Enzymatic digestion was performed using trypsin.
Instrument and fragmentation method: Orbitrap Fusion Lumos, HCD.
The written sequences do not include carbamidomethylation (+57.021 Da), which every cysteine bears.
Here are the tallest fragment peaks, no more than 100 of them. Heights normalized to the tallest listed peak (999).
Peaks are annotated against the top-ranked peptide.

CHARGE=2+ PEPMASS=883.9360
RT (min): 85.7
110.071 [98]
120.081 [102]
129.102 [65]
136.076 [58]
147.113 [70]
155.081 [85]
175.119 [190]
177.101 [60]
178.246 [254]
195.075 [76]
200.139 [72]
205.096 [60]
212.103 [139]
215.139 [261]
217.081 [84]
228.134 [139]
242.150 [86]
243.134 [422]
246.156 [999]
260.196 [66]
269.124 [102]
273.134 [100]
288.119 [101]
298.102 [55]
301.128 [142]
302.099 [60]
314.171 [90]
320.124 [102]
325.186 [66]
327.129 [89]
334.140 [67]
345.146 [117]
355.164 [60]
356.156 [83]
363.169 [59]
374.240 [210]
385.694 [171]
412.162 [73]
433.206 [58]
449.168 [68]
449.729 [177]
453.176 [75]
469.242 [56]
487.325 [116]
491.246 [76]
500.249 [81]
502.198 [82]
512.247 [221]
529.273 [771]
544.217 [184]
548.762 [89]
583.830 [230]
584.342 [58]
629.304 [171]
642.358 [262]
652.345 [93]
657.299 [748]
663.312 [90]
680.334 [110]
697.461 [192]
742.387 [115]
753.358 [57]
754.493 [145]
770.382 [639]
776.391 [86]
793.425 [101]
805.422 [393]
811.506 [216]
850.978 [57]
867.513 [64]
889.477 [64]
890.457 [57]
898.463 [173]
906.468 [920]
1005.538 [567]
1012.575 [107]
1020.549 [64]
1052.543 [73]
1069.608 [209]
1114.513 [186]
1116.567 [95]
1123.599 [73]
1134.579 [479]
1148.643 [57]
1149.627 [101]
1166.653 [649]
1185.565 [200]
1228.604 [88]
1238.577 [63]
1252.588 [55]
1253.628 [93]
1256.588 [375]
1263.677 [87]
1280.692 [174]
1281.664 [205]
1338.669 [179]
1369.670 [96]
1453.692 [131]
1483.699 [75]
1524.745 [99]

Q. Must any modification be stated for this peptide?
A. No modifications to list.

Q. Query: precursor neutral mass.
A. Take the m/z, subtract 1.00728, multiply what remains by 2, and you get 1765.857 Da.

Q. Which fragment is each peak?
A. 175.12 [y1 +R] | 246.16 [y2 +A] | 529.27 [y5 +PAD] | 642.36 [y6 +L] | 805.42 [y7 +Y] | 906.47 [y8 +T] | 1005.54 [y9 +V] | 1134.58 [y10 +E] | 1338.67 [y12 +GF] | 1453.69 [y13 +D] | 1524.75 [y14 +A] | 243.13 [b2 +LE] | 314.17 [b3 +A] | 512.25 [y5-NH3] | 1116.57 [y10-H2O] | 215.14 [a2] | 320.12 [int(DGF)] | 334.14 [int(GFE)] | 355.16 [int(PADA)] | 433.21 [int(GFEV)] | 449.17 [int(DGFE)] | 120.08 [imm F] | 136.08 [imm Y]

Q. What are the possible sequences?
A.
1. LEADGFEVTYLPADAR: 0.99
Another precursor seems to contribute: HYENLLQTDAAINPGNSGGPLLNLK, charge 3, m/z 883.79; its peaks: 147.11 [y1] | 260.20 [y2] | 301.13 [b2] | 374.24 [y3] | 487.33 [y4] | 544.22 [b4] | 657.30 [b5] | 697.46 [y6] | 770.38 [b6] | 811.51 [y8] | 1012.58 [y10] | 1069.61 [y11] | 1114.51 [b9] | 1166.65 [y12] | 1256.59 [b11] | 1280.69 [y13] | 1369.67 [b12]